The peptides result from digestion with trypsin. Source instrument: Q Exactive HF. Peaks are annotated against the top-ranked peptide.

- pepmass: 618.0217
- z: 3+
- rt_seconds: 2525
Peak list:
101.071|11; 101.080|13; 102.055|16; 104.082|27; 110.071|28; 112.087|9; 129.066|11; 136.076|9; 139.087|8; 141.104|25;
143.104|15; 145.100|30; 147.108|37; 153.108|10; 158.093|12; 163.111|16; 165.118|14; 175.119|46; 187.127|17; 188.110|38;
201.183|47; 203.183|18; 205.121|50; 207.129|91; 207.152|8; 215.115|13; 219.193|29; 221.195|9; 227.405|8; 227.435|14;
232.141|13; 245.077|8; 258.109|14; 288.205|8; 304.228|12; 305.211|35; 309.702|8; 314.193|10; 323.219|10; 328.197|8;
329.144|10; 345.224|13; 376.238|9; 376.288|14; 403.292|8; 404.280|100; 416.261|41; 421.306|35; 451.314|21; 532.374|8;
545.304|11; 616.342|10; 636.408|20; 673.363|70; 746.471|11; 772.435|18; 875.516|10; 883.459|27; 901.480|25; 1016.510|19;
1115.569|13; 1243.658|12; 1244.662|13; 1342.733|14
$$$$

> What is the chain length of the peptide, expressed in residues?
Length: 12 residues.

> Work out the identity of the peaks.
{"175.12": "y1", "232.14": "y2", "345.22": "y3", "416.26": "y4", "545.30": "y5", "616.34": "y6", "673.36": "y7", "772.44": "y8", "901.48": "y9", "1016.51": "y10", "1115.57": "y11", "158.09": "y1-NH3", "215.12": "y2-NH3", "328.20": "y3-NH3", "883.46": "y9-H2O", "258.11": "int GAE", "329.14": "int GAEA", "102.06": "immonium E", "112.09": "immonium R-NH3", "305.21": "cleaved tag"}

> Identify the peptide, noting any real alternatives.
1) [+304.2054]-K[+304.2054]VDEVGAEALGR (strong)

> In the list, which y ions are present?
y1, y2, y3, y4, y5, y6, y7, y8, y9, y10 and y11.

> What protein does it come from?
Hemoglobin subunit beta-A (P02077), residues 18 to 29 (shared; other genes: 7).

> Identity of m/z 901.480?
Peak m/z 901.480 -> y9: the last 9 residues (EVGAEALGR), charge 1+.